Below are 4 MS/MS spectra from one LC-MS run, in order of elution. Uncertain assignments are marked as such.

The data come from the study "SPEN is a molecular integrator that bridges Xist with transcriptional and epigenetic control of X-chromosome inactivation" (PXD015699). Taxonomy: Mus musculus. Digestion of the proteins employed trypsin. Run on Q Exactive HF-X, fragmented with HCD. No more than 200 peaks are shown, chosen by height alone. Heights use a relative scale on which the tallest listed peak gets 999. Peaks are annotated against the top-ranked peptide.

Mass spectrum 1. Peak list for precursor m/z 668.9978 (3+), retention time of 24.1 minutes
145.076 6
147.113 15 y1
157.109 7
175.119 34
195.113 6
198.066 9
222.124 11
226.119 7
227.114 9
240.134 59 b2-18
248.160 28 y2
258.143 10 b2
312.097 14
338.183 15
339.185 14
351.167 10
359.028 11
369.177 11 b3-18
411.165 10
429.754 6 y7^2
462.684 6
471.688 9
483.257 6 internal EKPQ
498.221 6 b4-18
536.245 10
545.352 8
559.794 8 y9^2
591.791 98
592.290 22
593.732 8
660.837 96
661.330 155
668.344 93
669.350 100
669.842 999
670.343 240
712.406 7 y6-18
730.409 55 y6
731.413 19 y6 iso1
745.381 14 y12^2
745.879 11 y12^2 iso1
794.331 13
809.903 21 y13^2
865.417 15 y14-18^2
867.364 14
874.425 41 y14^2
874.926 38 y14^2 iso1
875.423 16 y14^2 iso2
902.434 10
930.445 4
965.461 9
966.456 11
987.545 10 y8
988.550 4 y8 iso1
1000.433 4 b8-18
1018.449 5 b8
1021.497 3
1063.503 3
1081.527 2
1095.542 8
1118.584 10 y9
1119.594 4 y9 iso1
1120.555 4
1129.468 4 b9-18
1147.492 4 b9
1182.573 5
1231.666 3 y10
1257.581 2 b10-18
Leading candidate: EKEEEELMEKPQKETK - almost certain, 99%

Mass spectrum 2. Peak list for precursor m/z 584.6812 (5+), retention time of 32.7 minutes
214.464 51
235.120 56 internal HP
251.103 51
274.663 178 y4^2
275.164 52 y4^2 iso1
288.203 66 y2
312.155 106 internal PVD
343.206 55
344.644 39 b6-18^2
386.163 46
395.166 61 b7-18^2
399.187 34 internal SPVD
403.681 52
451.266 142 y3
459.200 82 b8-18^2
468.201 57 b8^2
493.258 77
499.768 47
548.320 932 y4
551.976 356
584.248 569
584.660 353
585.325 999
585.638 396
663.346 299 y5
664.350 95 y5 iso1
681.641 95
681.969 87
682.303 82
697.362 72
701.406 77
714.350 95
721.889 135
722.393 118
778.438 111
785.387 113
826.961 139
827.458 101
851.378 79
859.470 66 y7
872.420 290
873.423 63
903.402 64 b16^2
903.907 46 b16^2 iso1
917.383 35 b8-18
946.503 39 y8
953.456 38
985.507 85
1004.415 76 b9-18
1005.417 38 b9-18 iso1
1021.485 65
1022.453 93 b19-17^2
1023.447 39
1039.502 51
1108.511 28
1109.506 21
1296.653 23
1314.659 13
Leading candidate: ETHHSNTQSPEVSHPHPASPVDPYLR - highly likely, 90%

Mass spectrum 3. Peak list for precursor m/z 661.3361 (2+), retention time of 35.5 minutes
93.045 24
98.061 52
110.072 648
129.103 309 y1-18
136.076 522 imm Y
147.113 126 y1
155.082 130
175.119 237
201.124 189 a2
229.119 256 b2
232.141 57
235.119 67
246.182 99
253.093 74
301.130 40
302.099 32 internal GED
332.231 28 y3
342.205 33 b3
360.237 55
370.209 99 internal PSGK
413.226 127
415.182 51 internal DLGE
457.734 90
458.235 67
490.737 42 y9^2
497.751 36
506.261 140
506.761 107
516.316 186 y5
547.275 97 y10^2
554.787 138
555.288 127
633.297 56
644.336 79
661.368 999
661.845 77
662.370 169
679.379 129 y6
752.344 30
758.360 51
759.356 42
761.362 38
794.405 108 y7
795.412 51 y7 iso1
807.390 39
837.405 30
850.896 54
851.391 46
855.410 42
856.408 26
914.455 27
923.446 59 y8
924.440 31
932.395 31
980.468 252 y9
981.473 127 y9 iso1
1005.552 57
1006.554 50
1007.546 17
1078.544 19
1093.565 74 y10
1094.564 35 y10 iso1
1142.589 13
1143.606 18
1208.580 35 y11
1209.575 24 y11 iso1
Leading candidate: LDLGEDYPSGKK - almost certain, 99%

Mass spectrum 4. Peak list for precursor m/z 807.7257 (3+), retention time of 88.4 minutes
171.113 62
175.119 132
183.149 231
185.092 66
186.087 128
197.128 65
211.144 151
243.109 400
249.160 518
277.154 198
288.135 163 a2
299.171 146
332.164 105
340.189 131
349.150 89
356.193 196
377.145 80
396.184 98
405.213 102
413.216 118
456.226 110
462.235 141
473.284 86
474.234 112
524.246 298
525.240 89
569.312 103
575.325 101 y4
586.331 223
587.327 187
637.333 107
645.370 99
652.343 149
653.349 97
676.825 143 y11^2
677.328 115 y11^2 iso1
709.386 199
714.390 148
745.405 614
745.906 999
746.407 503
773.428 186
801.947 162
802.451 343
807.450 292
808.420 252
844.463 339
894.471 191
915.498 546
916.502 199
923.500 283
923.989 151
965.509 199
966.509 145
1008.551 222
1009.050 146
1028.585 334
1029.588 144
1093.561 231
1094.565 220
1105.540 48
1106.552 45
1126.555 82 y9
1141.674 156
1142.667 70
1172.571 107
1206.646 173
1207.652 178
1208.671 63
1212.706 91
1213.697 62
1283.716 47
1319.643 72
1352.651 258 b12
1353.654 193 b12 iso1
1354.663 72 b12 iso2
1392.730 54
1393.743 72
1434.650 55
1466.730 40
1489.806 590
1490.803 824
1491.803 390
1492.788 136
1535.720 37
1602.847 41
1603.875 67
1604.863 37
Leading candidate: EWPLETAELPEGHLEDWLEK - about even, 60%
Another precursor seems to contribute: LYQGINQLPSVIQALEKYEGR, 3+, precursor 807.11. Ions: y1 175.119, b2 277.154, b3 405.213, b4 462.235, y4 524.246, y5 652.343, y7 894.471, y8 965.509, y9 1093.561, y10 1206.646, y13 1489.806